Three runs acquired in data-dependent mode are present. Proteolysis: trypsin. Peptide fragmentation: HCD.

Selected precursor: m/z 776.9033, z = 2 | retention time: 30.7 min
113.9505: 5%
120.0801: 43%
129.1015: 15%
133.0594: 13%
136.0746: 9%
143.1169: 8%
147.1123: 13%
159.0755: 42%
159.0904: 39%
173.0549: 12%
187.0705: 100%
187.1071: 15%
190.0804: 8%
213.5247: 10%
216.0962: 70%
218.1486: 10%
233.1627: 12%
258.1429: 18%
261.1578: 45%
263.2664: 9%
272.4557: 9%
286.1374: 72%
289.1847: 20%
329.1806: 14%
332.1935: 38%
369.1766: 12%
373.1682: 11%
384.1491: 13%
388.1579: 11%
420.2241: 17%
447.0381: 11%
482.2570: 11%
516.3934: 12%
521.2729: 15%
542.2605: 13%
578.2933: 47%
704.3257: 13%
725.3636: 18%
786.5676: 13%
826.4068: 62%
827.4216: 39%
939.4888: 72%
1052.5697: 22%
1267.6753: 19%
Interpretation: DAVSQIITFGTMAAK
Match confidence: very high
Mods: none; Formula: C68H113N17O22S; Matched intensity: 66%; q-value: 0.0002
Peaks accounted for: 187.0705 = b2, 286.1374 = b3, 939.4888 = y9, 216.0962 = internal SQ, 826.4068 = y8, 578.2933 = y6, 120.0801 = imm F, 159.0755 = a2, 1052.5697 = y10, 289.1847 = y3, 1267.6753 = y12, 725.3636 = y7, 258.1429 = a3, 420.2241 = y4, 129.1015 = y1-H2O, 521.2729 = y5, 187.1071 = internal VS, 329.1806 = internal SQI, 147.1123 = y1, 373.1682 = b4, 218.1486 = y2